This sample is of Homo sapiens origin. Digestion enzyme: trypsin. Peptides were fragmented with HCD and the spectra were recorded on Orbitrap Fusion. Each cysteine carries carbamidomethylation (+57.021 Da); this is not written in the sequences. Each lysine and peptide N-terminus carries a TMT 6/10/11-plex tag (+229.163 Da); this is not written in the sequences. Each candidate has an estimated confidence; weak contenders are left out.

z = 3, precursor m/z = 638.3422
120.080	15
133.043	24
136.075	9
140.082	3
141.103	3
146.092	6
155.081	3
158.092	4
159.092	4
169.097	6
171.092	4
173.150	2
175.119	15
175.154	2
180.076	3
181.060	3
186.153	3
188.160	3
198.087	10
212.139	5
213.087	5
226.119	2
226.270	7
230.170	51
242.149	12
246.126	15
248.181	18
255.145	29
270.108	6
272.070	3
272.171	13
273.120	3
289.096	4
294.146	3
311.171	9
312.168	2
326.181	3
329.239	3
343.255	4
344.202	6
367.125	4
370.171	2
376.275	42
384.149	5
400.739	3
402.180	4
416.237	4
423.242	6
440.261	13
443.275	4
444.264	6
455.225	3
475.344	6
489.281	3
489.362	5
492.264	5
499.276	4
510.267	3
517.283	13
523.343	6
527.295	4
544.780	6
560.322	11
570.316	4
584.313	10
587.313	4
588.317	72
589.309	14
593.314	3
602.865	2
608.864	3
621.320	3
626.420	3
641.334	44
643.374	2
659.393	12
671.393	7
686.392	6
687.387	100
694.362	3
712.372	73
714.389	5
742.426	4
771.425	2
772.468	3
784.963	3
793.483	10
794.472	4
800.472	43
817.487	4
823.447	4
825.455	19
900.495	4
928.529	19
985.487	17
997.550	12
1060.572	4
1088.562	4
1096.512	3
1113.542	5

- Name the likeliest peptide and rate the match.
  {"GETAVLQCIAGGSPAPR": "99%"}

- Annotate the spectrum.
  imm C(cam) (133.04) | int(PA-CO) (141.10) | y1-NH3 (158.09) | int(PA) (169.10) | y1 (175.12) | intact tag (230.17) | int(LQ) (242.15) | y2-NH3 (255.15) | y2 (272.17) | int(AGGS) (273.12) | int(QC) (289.10) | y7-H2O 2+ (312.17) | y3-NH3 (326.18) | int(LQC) (402.18) | b2 (416.24) | y4 (440.26) | a3 (489.28) | b3-H2O (499.28) | y5-NH3 (510.27) | b3 (517.28) | y5 (527.30) | a4 (560.32) | y6 (584.31) | b4 (588.32) | y7 (641.33) | a5 (659.39) | b5 (687.39) | y8-H2O (694.36) | y8 (712.37) | b6 (800.47) | y9 (825.46) | b7 (928.53) | y10 (985.49) | b8 (1088.56) | y11-NH3 (1096.51) | y11 (1113.54)

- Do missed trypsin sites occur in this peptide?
  There are none.

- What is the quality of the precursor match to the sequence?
  Against the calculated m/z of 638.3419, the error is +0.4 ppm.